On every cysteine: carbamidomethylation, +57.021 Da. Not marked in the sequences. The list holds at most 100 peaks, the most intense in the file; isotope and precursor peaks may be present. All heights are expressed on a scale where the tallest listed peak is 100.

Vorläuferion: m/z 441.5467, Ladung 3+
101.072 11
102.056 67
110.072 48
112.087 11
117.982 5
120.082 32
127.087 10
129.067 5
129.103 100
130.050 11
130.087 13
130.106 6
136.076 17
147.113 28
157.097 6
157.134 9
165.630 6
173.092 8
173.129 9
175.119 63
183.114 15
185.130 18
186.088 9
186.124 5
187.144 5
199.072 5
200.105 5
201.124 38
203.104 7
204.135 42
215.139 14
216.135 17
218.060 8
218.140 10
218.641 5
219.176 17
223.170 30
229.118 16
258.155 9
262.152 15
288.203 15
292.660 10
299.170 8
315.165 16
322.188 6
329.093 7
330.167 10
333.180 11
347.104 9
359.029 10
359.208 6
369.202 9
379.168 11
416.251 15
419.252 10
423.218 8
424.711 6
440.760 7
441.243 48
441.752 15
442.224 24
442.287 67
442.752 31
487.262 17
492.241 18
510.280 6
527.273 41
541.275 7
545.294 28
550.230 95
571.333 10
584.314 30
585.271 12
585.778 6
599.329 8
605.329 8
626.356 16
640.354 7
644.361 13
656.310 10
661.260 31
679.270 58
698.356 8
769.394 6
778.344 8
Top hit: SKTVEVEGCEGK (confident)
Elemental formula: C53H91N15O22S
Calculated monoisotopic mass: 1321.6184 Da
Error: -0.1 ppm
Explained intensity: 39%
Bond coverage: 8 of 11
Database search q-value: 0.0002
Measured neutral mass: 1321.618 Da
Order not shown by the fragments: S1-K2, T3-V4, G8-C9
Matched peaks: 102.056: immonium E, 129.103: y1-H2O, 130.087: y1-NH3, 130.106: y1-H2O iso1, 147.113: y1, 186.124: y2-H2O, 204.135: y2, 216.135: b2, 299.170: b3-H2O, 315.165: y3-H2O, 329.093: internal-EGC-H2O, 330.167: internal-TVE, 333.180: y3, 347.104: internal-EGC, 416.251: b4, 545.294: b5, 550.230: y5, 626.356: b6-H2O, 644.361: b6, 661.260: y6-H2O, 679.270: y6, 778.344: y7

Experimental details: Sample origin: Enterobacter cloacae. Conditions of this sample: strain: ATCC 23355; material: cell lysate; extract: streptavidin enrichment of click-labelled proteins. Digestion of the proteins employed trypsin. Acquired on Q Exactive Plus. Charge deconvolution was applied to those fragments whose charge was readable.